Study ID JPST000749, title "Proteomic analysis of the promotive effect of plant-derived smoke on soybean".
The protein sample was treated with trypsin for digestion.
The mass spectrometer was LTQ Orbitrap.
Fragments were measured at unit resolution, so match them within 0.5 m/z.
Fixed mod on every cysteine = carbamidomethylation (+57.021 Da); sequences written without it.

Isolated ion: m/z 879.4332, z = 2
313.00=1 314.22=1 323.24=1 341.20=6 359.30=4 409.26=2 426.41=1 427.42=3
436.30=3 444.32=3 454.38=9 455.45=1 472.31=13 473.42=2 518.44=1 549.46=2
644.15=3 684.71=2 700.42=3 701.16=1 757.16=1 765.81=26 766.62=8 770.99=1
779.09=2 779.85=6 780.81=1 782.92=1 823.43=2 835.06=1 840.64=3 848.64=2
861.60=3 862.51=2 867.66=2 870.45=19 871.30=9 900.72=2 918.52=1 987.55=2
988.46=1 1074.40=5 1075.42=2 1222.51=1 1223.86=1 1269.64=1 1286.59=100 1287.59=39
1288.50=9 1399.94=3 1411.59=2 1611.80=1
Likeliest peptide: ISGTIPDSFGSFSDSLK
Estimated probability: 0.99
Next best: -
Modifications: none; Monoisotopic mass: 1756.8519 Da; Precursor error: -0.1 ppm; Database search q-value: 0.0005; Stretches of unproven order: I1-S2, G3-T4, P6-D7, G10-F12, S13-L16
Assigned peaks:
  549.46 y5
  840.64 y8 +GSF
  987.55 y9 +F
  1074.40 y10 +S
  1286.59 y12 +PD
  644.15 y12 2+
  1399.94 y13 +I
  700.42 y13 2+
  779.85 y15 2+ +GT
  359.30 b4
  472.31 b5 +I
  918.52 b9
  1611.80 b16
  341.20 b4-H2O
  454.38 b5-H2O
  900.72 b9-H2O
  870.45 prec-H2O 2+
  455.45 b5-H2O iso1
  473.42 b5 iso1
  988.46 y9 iso1
  1075.42 y10 iso1
  1287.59 y12 iso1